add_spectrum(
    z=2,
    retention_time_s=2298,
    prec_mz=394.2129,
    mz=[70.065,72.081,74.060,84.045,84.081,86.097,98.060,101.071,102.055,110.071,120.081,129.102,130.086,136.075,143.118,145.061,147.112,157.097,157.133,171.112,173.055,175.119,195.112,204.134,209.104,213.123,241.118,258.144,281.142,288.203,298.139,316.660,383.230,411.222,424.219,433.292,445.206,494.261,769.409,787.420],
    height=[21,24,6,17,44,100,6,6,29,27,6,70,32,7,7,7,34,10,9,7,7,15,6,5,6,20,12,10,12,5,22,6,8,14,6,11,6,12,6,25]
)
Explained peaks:
70.065 → imm P
74.060 → imm T
84.045 → imm E-H2O
84.081 → imm K-NH3
86.097 → imm L/I
102.055 → imm E
129.102 → y1-H2O
130.086 → y1-NH3
147.112 → y1
157.133 → a2
258.144 → y2-H2O
298.139 → internal-AEP
383.230 → a4
411.222 → b4
494.261 → b5-H2O
787.420 → p
Possible sequences:
* LAEPTEK (65%)
* anything else (35%)

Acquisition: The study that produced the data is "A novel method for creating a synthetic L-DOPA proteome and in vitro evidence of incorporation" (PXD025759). The material is from Homo sapiens. Sample conditions: strain: SH-SY5Y; material: cell lysate tryptic digest (pooled, untreated cells); treatment: none (unconverted control digest); dose: none. For digestion, trypsin was used. Mass spectrometer used: Q Exactive.